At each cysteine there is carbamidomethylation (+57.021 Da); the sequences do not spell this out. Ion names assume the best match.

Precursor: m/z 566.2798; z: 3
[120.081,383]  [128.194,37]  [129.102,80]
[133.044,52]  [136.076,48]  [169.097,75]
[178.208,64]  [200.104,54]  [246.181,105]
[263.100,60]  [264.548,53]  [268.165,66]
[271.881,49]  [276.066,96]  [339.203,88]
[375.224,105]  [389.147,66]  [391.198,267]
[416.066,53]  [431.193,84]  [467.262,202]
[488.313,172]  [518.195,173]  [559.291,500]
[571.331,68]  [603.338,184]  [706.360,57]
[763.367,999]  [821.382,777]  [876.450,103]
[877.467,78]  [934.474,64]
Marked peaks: 120.081 -> F immonium, 129.102 -> y(1)-H2O, 133.044 -> C(cam) immonium, 169.097 -> internal-PA, 246.181 -> y(2), 276.066 -> internal-CD, 375.224 -> y(3), 389.147 -> internal-DIC, 391.198 -> b(3), 431.193 -> internal-FDPA, 488.313 -> y(4), 518.195 -> internal-CDLE, 559.291 -> b(5), 603.338 -> y(5), 706.360 -> b(6), 763.367 -> y(6), 821.382 -> b(7), 876.450 -> y(7), 934.474 -> b(8)
Likeliest peptide: KFDPAFDICDLEVK
Assignment confidence: 99%
PTMs: only the fixed ones | Molecular formula: C77H117N17O24S | Monoisotopic mass: 1695.8178 Da | Backbone bonds with an ion: 9 of 13 | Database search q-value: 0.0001 | Observed mass: 1695.818 Da | Residues whose order the peaks leave open: K1-D3, P4-A5, V13-K14

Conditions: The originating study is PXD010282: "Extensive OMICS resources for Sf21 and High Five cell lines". Species listed for the study: Spodoptera frugiperda and Trichoplusia ni. Recorded for this sample: strain: High Five; material: cells; extract: tryptic peptides, high pH reversed-phase prefractionated; method: MaxQuant Andromeda peak list, HCD FTMS. Proteins were cut into peptides with trypsin. The software merged each recognised isotope cluster into one peak at charge 1.